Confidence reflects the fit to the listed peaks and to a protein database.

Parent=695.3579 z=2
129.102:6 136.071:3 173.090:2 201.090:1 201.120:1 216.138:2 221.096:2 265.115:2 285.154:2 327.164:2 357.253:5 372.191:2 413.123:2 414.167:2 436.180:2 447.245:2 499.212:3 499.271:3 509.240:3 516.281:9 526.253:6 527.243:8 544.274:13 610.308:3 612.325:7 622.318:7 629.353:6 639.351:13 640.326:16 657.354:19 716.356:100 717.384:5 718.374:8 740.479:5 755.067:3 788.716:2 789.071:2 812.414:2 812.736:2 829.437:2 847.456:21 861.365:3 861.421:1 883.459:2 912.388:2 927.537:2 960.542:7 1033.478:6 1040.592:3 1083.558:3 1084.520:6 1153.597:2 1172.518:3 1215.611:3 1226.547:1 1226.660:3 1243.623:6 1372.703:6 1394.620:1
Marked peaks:
y3 +PIK	357.253
y6 +NLR	740.479
y9 +NAD	1040.592
y11 +GE	1226.660
b2 +YG	221.096
b9	1033.478
b11 +PI	1243.623
b11++	622.318
y1-H2O	129.102
Best candidate: YGENADNLRPIK
Estimated probability: 0.90
Modified residues: none
Elemental formula: C60H96N18O20
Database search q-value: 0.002
Precursor neutral mass: 1388.701 Da

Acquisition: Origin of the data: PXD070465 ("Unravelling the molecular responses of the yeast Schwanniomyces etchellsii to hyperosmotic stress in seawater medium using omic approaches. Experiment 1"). Sample conditions: organism: Schwanniomyces etchellsii; strain: CECT 11406; material: yeast cells. Digestion: trypsin. MS instrument: TripleTOF 6600+.